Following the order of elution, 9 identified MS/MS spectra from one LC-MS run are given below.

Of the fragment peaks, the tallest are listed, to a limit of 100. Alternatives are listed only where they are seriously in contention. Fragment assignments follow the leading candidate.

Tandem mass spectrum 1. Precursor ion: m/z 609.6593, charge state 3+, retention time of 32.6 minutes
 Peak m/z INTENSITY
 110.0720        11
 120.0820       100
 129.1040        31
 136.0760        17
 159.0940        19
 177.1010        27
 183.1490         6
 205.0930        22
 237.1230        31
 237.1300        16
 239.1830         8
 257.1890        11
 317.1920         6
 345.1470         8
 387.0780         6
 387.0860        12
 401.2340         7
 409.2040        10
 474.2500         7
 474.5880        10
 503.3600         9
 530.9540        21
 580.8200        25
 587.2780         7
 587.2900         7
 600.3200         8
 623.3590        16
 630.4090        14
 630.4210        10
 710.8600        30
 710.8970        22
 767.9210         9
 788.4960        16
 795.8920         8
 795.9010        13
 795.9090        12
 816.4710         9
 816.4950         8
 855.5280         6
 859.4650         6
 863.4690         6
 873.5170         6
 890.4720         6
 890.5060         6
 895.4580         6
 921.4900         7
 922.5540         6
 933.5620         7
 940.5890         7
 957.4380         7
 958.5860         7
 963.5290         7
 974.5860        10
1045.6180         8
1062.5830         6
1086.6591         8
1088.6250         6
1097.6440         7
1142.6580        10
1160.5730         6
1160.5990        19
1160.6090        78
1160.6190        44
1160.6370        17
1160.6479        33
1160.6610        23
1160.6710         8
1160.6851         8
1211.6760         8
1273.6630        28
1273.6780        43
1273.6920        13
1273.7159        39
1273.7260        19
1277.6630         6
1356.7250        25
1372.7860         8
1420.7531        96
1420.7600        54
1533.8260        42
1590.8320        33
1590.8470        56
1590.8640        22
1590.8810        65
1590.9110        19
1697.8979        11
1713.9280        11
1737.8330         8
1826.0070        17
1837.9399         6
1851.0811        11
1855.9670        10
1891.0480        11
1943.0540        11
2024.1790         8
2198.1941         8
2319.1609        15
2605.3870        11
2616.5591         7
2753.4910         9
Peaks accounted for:
237.1230,y2
630.4090,b5
816.4950,b6
873.5170,b7
1160.6190,b10
580.8200,b10++
1273.7159,b11
1420.7531,b12
710.8600,b12++
1533.8260,b13
1590.8470,b14
788.4960,a6
120.0820,imm(F)
159.0940,imm(W)
ID: FRKVVWGTADIM[Oxidation]IGFA
Reliability: 99%

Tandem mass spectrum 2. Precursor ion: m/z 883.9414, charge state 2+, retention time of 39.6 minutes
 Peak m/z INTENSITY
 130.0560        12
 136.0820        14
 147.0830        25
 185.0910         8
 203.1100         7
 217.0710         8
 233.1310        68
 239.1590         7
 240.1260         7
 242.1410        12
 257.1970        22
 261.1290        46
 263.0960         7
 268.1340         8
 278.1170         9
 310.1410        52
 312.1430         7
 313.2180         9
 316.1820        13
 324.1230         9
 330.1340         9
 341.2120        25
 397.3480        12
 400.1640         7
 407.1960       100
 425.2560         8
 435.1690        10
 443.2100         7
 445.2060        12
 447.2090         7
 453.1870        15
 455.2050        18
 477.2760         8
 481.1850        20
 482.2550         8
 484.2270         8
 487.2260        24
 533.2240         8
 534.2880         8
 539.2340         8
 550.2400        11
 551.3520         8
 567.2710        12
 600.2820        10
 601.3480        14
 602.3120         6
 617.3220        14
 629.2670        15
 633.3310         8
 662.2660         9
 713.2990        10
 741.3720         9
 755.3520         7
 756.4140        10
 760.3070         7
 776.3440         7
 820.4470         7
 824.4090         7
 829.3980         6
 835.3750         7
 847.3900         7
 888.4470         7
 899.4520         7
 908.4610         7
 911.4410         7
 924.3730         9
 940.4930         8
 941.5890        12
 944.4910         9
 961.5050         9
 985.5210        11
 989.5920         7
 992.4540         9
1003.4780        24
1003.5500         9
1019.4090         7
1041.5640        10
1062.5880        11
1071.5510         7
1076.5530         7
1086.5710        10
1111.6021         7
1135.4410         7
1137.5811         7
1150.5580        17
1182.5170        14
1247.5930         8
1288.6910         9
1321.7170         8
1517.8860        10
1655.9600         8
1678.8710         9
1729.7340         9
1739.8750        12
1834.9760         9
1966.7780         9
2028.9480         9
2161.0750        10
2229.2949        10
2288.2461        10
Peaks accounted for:
310.1410,y2
407.1960,y3
617.3220,y5
341.2120,b3
601.3480,b5
888.4470,b8
1003.4780,b9
1150.5580,b10
1247.5930,b11
313.2180,a3
ID: IINIM[Oxidation]SAEDFPLPYQ
Reliability: 99%

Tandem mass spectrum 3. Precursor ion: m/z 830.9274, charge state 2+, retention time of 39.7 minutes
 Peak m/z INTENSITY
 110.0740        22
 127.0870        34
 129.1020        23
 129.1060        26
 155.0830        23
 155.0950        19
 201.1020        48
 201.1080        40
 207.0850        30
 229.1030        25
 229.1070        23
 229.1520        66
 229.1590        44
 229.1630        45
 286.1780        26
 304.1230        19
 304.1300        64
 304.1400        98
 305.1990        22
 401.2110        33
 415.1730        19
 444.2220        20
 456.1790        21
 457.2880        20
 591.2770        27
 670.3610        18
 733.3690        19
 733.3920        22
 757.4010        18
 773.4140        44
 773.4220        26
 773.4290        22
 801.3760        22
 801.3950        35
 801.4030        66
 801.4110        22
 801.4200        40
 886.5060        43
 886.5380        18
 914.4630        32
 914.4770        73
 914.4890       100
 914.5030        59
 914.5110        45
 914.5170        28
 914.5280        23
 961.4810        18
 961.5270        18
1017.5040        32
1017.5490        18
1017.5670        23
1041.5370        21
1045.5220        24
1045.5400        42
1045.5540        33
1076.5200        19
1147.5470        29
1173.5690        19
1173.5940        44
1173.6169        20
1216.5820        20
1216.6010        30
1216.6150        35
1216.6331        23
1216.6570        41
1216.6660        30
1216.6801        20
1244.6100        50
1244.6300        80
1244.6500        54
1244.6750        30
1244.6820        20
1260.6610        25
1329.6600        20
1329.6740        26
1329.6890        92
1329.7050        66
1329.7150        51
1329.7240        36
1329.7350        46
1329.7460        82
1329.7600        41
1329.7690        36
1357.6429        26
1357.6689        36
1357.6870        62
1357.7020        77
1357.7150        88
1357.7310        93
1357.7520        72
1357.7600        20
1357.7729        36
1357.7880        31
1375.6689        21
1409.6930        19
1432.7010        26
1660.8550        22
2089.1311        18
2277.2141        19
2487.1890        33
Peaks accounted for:
229.1520,y2
286.1780,y3
401.2110,y4
1041.5370,y10
733.3920,b6
961.4810,b8
1076.5200,b9
1147.5470,b10
1260.6610,b11
1375.6689,b12
1432.7010,b13
1357.6689,b12-H2O
ID: KEFNTLIDDALDGPL
Reliability: 90%
Looks chimeric with: MRMATPLLMQALPMG (2+, m/z 830.92): y3 304.1300, b7 801.4110, b8 914.4890, b10 1173.5940, b11 1244.6300, b12 1357.7150

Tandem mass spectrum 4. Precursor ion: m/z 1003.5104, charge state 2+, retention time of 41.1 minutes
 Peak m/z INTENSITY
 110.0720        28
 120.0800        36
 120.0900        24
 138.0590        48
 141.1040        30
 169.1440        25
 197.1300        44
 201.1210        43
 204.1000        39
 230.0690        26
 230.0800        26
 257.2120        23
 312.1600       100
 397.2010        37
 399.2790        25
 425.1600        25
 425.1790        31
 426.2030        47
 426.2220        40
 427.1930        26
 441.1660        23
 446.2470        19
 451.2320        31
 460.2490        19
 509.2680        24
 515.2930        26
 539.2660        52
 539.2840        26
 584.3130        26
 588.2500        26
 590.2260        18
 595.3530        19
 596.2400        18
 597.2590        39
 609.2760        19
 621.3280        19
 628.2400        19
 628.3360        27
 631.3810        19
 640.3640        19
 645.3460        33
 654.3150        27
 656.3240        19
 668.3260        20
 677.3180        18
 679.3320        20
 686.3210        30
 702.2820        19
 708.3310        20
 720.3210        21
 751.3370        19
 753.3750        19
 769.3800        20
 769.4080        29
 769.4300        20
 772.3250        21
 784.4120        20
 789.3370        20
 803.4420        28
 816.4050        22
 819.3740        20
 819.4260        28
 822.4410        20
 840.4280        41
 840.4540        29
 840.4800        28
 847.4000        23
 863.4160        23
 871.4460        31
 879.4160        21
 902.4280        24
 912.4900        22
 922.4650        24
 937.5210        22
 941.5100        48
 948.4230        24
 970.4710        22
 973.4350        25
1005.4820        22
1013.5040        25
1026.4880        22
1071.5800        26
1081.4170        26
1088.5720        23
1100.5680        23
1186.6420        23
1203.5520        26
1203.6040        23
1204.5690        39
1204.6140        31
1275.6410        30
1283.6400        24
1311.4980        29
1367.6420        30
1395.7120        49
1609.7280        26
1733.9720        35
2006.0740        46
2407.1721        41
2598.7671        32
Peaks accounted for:
803.4420,y7
656.3240,b6
769.4080,b7
840.4540,b8
941.5100,b9
1088.5720,b10
1203.6040,b11
871.4460,b16++
509.2680,b5-H2O
822.4410,b8-H2O
1283.6400,b12-NH3
141.1040,a2
628.3360,a6
120.0800,imm(F)
1204.6140,b11 isotope
ID: APTKEELATFDPVDNIVF
Reliability: 90%

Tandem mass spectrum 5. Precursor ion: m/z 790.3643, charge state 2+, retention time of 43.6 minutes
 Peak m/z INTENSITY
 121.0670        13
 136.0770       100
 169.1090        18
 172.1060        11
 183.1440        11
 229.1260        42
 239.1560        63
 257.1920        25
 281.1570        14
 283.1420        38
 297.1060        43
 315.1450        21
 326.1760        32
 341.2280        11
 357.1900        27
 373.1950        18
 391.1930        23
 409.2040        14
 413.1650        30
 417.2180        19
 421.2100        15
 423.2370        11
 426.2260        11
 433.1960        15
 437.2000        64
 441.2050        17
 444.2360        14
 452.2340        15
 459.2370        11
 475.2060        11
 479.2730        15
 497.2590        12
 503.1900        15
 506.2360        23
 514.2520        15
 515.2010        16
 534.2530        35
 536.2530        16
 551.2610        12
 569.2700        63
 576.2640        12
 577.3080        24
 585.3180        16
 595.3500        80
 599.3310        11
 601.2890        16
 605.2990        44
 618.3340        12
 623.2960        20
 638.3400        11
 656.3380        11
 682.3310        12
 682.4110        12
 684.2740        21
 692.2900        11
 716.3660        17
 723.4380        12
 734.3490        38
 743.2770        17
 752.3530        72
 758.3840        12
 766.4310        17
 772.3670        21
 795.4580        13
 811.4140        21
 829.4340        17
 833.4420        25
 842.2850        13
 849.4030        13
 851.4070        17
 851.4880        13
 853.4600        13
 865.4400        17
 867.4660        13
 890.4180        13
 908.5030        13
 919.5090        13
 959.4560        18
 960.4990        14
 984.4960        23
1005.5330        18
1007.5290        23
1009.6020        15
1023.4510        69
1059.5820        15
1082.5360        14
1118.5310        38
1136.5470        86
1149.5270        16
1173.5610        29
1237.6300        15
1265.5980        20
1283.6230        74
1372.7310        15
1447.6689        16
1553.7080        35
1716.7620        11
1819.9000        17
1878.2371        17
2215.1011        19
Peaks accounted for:
297.1060,y2
623.2960,b6
752.3530,b7
851.4070,b8
1023.4510,b10
1136.5470,b11
1283.6230,b12
437.2000,b4-H2O
534.2530,b5-H2O
605.2990,b6-H2O
734.3490,b7-H2O
890.4180,b9-H2O
1118.5310,b11-H2O
1265.5980,b12-H2O
413.1650,int. DPAE
136.0770,imm(Y)
ID: EPLDPAEVGDLFYD
Reliability: 90%

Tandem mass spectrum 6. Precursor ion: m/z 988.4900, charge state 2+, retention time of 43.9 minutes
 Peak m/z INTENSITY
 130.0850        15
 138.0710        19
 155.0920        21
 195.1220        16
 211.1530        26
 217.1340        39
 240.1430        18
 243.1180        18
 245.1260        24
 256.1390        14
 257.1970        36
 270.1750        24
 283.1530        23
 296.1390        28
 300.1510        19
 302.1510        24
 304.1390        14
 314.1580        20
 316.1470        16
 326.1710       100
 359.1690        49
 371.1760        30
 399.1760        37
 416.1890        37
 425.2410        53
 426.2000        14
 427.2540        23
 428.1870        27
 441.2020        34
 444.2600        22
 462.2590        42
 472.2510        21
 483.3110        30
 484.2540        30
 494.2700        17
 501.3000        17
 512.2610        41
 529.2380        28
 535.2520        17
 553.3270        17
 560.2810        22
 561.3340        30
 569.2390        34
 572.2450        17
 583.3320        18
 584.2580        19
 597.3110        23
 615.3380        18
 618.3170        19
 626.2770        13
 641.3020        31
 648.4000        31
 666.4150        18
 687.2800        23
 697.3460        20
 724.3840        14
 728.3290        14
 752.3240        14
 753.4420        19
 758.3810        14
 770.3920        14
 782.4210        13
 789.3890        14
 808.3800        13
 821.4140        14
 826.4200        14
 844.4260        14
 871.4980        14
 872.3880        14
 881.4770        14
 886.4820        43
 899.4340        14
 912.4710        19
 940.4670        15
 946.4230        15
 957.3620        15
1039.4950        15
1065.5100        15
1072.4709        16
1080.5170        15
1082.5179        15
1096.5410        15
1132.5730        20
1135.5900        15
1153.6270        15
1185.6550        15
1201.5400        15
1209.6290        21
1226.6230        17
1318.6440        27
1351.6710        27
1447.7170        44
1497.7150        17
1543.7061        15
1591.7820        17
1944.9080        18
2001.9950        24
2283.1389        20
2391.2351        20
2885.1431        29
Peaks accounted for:
462.2590,y4
561.3340,y5
886.4820,y8
1132.5730,y10
1318.6440,y12
1447.7170,y13
302.1510,b3
416.1890,b4
844.4260,b8
316.1470,y3-H2O
399.1760,b4-NH3
512.2610,b5-NH3
641.3020,b6-NH3
728.3290,b7-NH3
826.4200,b8-H2O
1072.4709,b10-H2O
1497.7150,b14-NH3
ID: GPFNIESVMDPIDVKISD
Reliability: 90%

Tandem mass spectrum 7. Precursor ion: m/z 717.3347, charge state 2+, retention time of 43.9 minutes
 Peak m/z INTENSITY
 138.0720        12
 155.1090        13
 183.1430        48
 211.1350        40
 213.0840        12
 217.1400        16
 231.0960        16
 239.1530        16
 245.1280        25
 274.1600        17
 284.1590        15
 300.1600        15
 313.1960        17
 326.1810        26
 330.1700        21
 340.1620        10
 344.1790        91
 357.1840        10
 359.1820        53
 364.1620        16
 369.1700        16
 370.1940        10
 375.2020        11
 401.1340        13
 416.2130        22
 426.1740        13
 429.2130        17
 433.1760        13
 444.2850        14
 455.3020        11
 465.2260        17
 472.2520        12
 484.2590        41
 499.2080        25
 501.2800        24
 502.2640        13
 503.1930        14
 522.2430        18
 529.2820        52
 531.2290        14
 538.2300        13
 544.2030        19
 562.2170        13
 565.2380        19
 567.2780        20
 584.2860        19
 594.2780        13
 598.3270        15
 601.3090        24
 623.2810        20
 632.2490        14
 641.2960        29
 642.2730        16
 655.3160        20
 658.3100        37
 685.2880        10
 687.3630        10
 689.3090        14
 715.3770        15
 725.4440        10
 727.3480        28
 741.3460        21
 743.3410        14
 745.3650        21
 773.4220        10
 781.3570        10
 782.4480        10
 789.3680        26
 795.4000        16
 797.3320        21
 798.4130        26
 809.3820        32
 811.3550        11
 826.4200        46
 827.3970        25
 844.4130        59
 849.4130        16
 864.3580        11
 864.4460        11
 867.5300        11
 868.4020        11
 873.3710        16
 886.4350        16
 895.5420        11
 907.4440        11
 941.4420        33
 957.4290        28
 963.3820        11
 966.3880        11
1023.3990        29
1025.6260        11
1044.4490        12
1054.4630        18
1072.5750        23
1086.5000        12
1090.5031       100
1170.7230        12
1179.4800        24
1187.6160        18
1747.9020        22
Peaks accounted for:
344.1790,y3
689.3090,y6
529.2820,b5
658.3100,b6
745.3650,b7
844.4130,b8
1090.5031,b10
641.2960,b6-NH3
727.3480,b7-H2O
826.4200,b8-H2O
827.3970,b8-NH3
957.4290,b9-H2O
274.1600,a3
501.2800,a5
375.2020,int. FNI
472.2520,int. PFNI
ID: GPFNIESVMDPID
Reliability: 90%

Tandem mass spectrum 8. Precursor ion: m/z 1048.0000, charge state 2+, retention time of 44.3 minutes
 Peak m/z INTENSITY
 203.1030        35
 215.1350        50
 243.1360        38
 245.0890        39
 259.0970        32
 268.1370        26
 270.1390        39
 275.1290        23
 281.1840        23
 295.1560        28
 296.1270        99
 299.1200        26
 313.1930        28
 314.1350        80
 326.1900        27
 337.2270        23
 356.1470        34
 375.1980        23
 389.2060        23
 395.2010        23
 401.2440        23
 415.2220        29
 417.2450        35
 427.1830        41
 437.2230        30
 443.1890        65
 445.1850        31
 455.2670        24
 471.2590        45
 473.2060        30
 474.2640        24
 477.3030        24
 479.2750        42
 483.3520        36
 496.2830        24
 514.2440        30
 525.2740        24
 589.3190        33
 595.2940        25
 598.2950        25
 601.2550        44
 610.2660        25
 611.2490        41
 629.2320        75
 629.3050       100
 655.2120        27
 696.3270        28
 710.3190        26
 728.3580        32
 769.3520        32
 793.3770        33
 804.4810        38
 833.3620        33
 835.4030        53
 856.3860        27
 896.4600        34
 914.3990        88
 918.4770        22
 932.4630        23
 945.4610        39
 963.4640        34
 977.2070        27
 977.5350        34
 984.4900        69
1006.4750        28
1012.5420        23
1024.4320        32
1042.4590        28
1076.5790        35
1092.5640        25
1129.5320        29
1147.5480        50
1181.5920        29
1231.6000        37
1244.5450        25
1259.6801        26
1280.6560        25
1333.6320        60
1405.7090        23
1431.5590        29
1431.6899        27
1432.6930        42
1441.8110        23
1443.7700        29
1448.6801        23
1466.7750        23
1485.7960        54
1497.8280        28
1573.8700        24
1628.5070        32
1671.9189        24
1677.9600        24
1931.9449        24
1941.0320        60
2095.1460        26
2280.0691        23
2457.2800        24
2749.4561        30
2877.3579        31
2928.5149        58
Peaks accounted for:
1181.5920,y10
1280.6560,y11
1466.7750,y12
629.2320,b6
914.3990,b8
1042.4590,b9
1333.6320,b11
1432.6930,b12
611.2490,b6-H2O
1024.4320,b9-H2O
601.2550,a6
ID: ADPSEEWVQKYVSDLELS
Reliability: 90%

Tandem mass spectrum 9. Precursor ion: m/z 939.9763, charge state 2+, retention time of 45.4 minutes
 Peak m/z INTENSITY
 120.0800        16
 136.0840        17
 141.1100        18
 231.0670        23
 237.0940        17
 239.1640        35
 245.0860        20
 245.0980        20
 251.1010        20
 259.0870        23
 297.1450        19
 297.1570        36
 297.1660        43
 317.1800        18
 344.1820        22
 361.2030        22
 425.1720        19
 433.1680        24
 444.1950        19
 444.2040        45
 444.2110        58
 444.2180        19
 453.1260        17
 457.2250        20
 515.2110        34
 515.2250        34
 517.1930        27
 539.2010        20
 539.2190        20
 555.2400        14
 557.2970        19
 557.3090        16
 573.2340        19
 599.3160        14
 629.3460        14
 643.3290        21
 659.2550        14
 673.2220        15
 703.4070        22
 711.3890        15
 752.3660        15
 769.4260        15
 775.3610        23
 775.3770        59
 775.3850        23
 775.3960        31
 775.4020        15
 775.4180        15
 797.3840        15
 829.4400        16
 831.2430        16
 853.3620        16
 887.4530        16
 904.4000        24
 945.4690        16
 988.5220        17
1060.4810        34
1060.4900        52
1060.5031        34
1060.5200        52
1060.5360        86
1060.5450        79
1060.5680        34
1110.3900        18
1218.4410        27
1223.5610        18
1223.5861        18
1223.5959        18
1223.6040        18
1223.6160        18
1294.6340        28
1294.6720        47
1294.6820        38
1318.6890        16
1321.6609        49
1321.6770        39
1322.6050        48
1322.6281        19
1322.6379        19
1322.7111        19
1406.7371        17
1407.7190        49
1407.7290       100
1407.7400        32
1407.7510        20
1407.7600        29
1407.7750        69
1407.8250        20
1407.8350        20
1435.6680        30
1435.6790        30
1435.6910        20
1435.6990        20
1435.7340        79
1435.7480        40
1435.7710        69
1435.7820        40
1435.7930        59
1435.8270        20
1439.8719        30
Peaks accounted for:
444.2110,y4
557.2970,y5
361.2030,b3
775.3850,b6
1060.5200,b9
1223.5861,b10
1322.6379,b11
1435.7340,b12
643.3290,b5-NH3
1407.7400,a12
120.0800,imm(F)
ID: GFRIWDVADYVIPAQE
Reliability: 90%

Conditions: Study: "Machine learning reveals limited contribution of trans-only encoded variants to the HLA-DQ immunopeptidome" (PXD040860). Sample species: Homo sapiens. Sample conditions: run type: fraction series; strain: IHW09063; material: HLA-homozygous B lymphoblastoid cells; medium: RPMI with 15% fetal bovine serum and sodium pyruvate; extract: HLA-DQ-bound peptides (SPVL3 antibody affinity eluate); fraction: RP-HPLC fraction 26. Digestion: none; peptides measured without protease treatment. These spectra were measured on TripleTOF 5600.